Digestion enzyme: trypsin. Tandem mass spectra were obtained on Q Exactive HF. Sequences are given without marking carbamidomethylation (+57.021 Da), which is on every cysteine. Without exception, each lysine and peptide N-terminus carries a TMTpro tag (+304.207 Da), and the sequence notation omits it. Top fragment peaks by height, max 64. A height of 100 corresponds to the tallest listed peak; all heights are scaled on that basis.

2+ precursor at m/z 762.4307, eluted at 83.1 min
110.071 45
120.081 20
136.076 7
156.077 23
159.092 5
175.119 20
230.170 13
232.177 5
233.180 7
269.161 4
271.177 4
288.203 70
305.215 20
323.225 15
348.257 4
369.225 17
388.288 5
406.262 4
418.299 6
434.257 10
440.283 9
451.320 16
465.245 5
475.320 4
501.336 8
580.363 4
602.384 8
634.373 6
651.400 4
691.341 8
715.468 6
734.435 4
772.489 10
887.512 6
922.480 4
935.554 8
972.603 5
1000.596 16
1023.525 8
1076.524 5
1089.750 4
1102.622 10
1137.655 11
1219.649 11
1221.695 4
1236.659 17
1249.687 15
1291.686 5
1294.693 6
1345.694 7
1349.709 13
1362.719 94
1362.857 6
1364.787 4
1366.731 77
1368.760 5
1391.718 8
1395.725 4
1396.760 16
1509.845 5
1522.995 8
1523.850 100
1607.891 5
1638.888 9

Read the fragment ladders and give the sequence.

The 2+ precursor at m/z 762.4307 corresponds to a neutral mass of 1522.847 Da.

Series: y; read from: C-terminus; start: water plus a proton (19.018):
y1 175.119: +156.101 = R
y2 288.203: +113.084 = L/I
y(n) 922.480: +634.277 = a gap (residues unknown)
y(n) 1023.525: +101.045 = T
How far from the last y ion to MH+? 500.33 = possibly P + V, after taking off the terminal +304.21 (order not shown)

b ladder, read from the N-terminal end, beginning with a proton (1.007):
b2 501.336: +500.329 = possibly P + V, after taking off the terminal +304.21 (order not shown)
b3 602.384: +101.048 = T
b4 715.468: +113.084 = L/I
b5 772.489: +57.021 = G
b6 935.554: +163.065 = Y
b8 1236.659: +301.105 = possibly D + W (order not shown)
Going from the last b ion to the whole peptide (MH+ minus water): 269.18 = possibly L/I + R (order not shown)

Putting the steps together: [gap 500.329]TLGY[gap 301.105]LR. This is not a full sequence. L = Leu or Ile.

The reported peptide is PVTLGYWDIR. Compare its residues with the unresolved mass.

The gap of 500.329 is [TMTpro]-PV, calculated 500.328.
The gap of 301.105 is WD, calculated 301.106.
Calculated mass 1522.847 Da; observed 1522.847 Da.

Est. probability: 99%
Peak annotations: 175.119 -> y1+; 288.203 -> y2+; 922.480 -> y7+; 1023.525 -> y8+; 501.336 -> b2+; 602.384 -> b3+; 715.468 -> b4+; 772.489 -> b5+; 935.554 -> b6+; 1236.659 -> b8+; 271.177 -> y2-NH3+; 1523.850 -> precursor+; 136.076 -> Imm-Y; 159.092 -> Imm-W; 305.215 -> cleaved tag